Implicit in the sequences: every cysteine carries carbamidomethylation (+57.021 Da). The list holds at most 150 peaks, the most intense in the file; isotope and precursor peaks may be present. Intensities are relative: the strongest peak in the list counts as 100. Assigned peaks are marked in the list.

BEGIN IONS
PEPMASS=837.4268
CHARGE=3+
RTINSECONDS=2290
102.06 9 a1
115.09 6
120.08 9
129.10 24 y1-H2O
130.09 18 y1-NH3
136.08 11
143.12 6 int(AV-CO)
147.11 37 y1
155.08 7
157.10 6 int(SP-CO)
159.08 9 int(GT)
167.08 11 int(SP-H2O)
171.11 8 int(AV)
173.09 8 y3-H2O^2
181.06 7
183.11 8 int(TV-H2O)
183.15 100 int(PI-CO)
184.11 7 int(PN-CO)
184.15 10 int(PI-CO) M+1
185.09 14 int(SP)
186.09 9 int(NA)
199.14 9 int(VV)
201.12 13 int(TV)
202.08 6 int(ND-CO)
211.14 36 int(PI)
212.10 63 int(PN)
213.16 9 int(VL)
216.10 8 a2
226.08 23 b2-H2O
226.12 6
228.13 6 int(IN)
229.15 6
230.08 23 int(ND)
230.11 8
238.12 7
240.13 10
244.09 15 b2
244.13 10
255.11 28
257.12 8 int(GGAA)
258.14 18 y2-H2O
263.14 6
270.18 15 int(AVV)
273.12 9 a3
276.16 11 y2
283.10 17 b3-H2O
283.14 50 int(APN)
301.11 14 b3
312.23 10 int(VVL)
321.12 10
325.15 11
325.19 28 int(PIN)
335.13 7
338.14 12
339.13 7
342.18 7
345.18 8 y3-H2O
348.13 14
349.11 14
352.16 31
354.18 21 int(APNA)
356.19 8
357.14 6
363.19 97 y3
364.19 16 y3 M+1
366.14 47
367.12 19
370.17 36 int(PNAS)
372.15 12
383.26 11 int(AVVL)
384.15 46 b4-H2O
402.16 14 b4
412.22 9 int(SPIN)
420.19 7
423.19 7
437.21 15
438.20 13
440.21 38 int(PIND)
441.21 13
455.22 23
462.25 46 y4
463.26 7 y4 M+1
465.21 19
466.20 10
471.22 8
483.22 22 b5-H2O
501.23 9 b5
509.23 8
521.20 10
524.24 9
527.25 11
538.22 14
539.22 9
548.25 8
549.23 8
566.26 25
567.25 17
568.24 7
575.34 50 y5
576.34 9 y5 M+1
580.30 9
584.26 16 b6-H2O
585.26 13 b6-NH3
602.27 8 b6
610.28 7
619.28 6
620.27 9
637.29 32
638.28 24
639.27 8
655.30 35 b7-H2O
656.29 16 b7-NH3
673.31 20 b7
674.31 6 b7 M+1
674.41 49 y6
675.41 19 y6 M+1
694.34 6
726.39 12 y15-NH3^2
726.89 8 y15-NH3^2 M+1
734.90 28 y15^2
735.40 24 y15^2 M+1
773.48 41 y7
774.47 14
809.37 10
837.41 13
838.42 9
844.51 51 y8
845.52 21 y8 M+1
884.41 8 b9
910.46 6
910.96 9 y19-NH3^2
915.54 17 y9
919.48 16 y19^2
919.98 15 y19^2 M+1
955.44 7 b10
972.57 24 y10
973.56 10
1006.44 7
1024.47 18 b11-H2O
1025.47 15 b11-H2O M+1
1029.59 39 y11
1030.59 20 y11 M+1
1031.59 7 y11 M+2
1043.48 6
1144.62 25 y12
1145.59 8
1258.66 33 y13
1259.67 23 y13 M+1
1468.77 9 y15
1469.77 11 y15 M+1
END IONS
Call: ENGTVTAPNASPINDGGAAVVLVSEK (secure)
Modified residues: none | Theoretical neutral mass: 2509.2660 Da | Error: -3.0 ppm | Cleavages seen: 22 of 25 | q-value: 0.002 | Precursor neutral mass: 2509.259 Da | Stretches of unproven order: E1-N2, P8-N9, P12-I13

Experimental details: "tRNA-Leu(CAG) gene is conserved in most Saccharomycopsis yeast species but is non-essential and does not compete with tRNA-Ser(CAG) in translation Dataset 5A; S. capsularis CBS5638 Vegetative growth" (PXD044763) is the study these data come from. The sample originates from Saccharomycopsis capsularis. Experimental condition: strain: CBS5638; material: cells; time: 3 days (vegetative growth); medium: YPD agar. Proteolysis: trypsin. Measured on Q Exactive (HCD).